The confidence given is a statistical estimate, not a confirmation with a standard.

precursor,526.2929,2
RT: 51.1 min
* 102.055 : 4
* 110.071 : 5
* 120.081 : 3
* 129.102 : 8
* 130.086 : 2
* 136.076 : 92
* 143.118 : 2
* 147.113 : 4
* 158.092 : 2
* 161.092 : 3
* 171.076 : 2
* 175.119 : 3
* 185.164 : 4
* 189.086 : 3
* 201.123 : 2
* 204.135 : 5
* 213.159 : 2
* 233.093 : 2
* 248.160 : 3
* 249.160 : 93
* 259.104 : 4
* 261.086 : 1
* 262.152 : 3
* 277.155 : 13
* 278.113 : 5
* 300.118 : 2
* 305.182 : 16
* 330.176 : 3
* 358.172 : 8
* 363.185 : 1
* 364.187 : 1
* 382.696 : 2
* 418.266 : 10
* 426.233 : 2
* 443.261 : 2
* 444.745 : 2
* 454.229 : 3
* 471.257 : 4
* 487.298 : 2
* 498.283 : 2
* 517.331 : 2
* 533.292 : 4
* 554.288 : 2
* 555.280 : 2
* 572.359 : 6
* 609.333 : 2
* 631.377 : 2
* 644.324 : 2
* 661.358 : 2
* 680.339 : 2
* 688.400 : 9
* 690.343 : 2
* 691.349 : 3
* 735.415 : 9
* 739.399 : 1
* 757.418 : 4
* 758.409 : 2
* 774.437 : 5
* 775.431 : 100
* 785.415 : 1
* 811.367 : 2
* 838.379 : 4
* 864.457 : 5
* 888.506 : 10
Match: YISGNVLTGK
Probability correct: 0.99
Runners-up: n/a
Mods: none
Error: +0.3 ppm
Precursor neutral mass: 1050.571 Da
Order not fixed by the main ion series: Y1-I2
Labelled peaks:
* 102.055 : 4 "unassigned"
* 110.071 : 5 "unassigned"
* 120.081 : 3 "unassigned"
* 129.102 : 8 "y1-H2O+"
* 130.086 : 2 "y1-NH3+"
* 136.076 : 92 "immonium Y"
* 143.118 : 2 "unassigned"
* 147.113 : 4 "y1+"
* 158.092 : 2 "unassigned"
* 161.092 : 3 "unassigned"
* 171.076 : 2 "unassigned"
* 175.119 : 3 "unassigned"
* 185.164 : 4 "int. VL-CO"
* 189.086 : 3 "unassigned"
* 201.123 : 2 "int. IS"
* 204.135 : 5 "y2+"
* 213.159 : 2 "int. VL"
* 233.093 : 2 "unassigned"
* 248.160 : 3 "unassigned"
* 249.160 : 93 "a2+"
* 259.104 : 4 "int. SGN"
* 261.086 : 1 "unassigned"
* 262.152 : 3 "unassigned"
* 277.155 : 13 "b2+"
* 278.113 : 5 "unassigned"
* 300.118 : 2 "unassigned"
* 305.182 : 16 "y3+"
* 330.176 : 3 "unassigned"
* 358.172 : 8 "int. SGNV"
* 363.185 : 1 "unassigned"
* 364.187 : 1 "b3+"
* 382.696 : 2 "unassigned"
* 418.266 : 10 "y4+"
* 426.233 : 2 "unassigned"
* 443.261 : 2 "unassigned"
* 444.745 : 2 "unassigned"
* 454.229 : 3 "unassigned"
* 471.257 : 4 "unassigned"
* 487.298 : 2 "unassigned"
* 498.283 : 2 "unassigned"
* 517.331 : 2 "y5+"
* 533.292 : 4 "unassigned"
* 554.288 : 2 "unassigned"
* 555.280 : 2 "unassigned"
* 572.359 : 6 "unassigned"
* 609.333 : 2 "unassigned"
* 631.377 : 2 "y6+"
* 644.324 : 2 "unassigned"
* 661.358 : 2 "unassigned"
* 680.339 : 2 "unassigned"
* 688.400 : 9 "y7+"
* 690.343 : 2 "unassigned"
* 691.349 : 3 "unassigned"
* 735.415 : 9 "unassigned"
* 739.399 : 1 "unassigned"
* 757.418 : 4 "y8-H2O+"
* 758.409 : 2 "y8-NH3+"
* 774.437 : 5 "unassigned"
* 775.431 : 100 "y8+"
* 785.415 : 1 "unassigned"
* 811.367 : 2 "unassigned"
* 838.379 : 4 "unassigned"
* 864.457 : 5 "unassigned"
* 888.506 : 10 "unassigned"

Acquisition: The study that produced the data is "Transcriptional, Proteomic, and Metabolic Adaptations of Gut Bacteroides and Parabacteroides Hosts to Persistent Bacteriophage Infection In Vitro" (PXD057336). Enzyme used for proteolysis: trypsin. These are HCD spectra acquired on Orbitrap Exploris 480.